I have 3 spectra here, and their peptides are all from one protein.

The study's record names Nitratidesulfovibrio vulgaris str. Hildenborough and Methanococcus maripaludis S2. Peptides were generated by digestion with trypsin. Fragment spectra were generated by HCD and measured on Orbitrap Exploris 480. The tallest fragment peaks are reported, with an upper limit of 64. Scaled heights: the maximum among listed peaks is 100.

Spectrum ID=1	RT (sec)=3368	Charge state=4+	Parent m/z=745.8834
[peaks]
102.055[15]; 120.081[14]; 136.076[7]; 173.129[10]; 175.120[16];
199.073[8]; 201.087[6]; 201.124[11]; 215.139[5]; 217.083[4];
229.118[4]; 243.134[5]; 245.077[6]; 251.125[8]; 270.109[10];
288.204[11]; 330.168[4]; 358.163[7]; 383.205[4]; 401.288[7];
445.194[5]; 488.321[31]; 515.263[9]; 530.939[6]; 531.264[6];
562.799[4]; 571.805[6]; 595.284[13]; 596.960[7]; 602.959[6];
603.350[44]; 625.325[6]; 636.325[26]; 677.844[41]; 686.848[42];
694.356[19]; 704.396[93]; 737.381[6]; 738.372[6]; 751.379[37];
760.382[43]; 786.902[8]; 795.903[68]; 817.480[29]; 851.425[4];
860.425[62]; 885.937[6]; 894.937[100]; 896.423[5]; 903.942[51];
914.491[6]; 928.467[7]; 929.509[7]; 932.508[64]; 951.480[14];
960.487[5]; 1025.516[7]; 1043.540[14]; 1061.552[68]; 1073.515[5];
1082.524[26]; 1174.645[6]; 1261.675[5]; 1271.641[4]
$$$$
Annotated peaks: y1 +R 175.120; y2 +I 288.204; y3 +I 401.288; y4 +S 488.321; y5 +D 603.350; y6 +T 704.396; y7 +L 817.480; y8 +D 932.508; y9 +E 1061.552; y10 +I 1174.645; y11 +S 1261.675; b3 +RPE 383.205; b5 +PD 595.284; b6 +V 694.356; b8 +PH 928.467; b9 2+ +T 515.263; b10 2+ +L 571.805; b11 +E 1271.641; b11 2+ 636.325; b12 2+ +T 686.848; b13 2+ +F 760.382; b14 2+ +A 795.903; b14 3+ 530.939; b15 2+ +E 860.425; b16 2+ +S 903.942; b16 3+ 602.959; b17 2+ +I 960.487; b19 2+ +ED 1082.524; y8-H2O 914.491; y9-H2O 1043.540; b10-H2O 2+ 562.799; b12-H2O 2+ 677.844; b13-H2O 2+ 751.379; b14-H2O 2+ 786.902; b15-H2O 2+ 851.425; b16-H2O 2+ 894.937; b17-H2O 2+ 951.480; b19-H2O 2+ 1073.515; int SI-CO 173.129; int ES-H2O 199.073; int AE 201.087; int SI 201.124; int TL 215.139; int ES 217.083; int DL 229.118; int LE 243.134; int ED 245.077; int ESI 330.168; int IED 358.163; int SIED 445.194; imm(E) 102.055; imm(F) 120.081
Match: RPEPDVPHTLETFAESIEDLTDSIIR
Estimated confidence: 0.99
Close rivals: none close

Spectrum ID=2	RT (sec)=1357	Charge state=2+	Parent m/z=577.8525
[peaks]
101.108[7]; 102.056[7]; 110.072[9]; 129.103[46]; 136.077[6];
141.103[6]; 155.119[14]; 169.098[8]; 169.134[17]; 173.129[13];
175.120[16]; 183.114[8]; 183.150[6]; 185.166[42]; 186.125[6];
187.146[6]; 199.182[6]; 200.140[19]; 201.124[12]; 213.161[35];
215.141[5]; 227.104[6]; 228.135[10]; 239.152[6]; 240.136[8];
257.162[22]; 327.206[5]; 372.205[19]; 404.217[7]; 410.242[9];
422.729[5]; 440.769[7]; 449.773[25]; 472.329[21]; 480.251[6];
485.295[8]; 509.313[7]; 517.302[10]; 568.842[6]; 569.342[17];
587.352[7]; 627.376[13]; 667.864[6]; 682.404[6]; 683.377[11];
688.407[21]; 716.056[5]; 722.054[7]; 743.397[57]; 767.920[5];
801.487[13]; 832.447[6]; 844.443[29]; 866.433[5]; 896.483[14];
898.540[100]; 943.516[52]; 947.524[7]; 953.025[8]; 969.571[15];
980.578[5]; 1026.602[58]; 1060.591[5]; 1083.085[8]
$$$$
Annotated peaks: y1 +R 175.120; y4 +LAL 472.329; y5 +D 587.352; y6 +T 688.407; y7 +L 801.487; y8 +P 898.540; y8 2+ 449.773; y9 +A 969.571; y9 2+ 485.295; y10 +G 1026.602; b2 +KG 186.125; b3 +A 257.162; b7 683.377; b10 +LAL 980.578; y8-H2O 2+ 440.769; b2-NH3 169.098; b3-H2O 239.152; b3-NH3 240.136; a1 101.108; precursor-H2O 2+ 568.842; precursor-NH3 2+ 569.342; int LT-CO 187.146; int LT 215.141
Match: KGAPLTDLALR
Estimated confidence: 0.99
Close rivals: none close
Probably mixed in: LVVTPEIGEAK [z=2] - b2 213.161; y4 404.217; y5 517.302; y7 743.397; y8 844.443; y9 943.516

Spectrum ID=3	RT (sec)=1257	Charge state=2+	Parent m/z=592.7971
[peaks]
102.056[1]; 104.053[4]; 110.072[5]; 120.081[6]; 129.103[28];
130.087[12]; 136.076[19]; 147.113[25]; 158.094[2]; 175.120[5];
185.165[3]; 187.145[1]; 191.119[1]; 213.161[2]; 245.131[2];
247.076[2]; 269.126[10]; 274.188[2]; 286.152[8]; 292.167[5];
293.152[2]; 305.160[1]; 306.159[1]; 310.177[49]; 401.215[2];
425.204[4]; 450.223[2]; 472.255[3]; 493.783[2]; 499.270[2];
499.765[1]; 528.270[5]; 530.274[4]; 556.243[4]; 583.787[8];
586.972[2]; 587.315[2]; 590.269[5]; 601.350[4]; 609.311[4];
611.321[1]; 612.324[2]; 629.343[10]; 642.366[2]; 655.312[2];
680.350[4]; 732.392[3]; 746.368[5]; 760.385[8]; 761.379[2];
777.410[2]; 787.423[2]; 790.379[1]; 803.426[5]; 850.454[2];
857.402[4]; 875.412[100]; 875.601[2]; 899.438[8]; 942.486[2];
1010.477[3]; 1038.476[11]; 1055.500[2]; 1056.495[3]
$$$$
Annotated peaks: y1 +K 147.113; y2 +Y 310.177; y3 +D 425.204; y4 +M 556.243; y5 +V 655.312; y7 +PF 899.438; y7 2+ 450.223; y8 2+ +R 528.270; b2 +ER 286.152; b4 +PF 530.274; b5 +V 629.343; b6 +M 760.385; b7 +D 875.412; b8 +Y 1038.476; y1-H2O 129.103; y1-NH3 130.087; y2-H2O 292.167; y2-NH3 293.152; b2-NH3 269.126; b7-H2O 857.402; a1 102.056; a5 601.350; a6 732.392; a8 1010.477; precursor-H2O 2+ 583.787; int PF 245.131; int MD 247.076; int PFVMD 590.269; imm(M) 104.053; imm(F) 120.081; imm(Y) 136.076
Match: ERPFVMDYK
Estimated confidence: 0.99
Close rivals: none close

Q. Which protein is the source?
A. YheO domain protein (DVU_2206, Q729Z1, Nitratidesulfovibrio vulgaris).

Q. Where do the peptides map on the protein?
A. KGAPLTDLALR (55-65), ERPFVMDYK (74-82), RPEPDVPHTLETFAESIEDLTDSIIR (138-163).

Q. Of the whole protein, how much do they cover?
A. The peptides cover 46 of the 223 residues, i.e. 21%.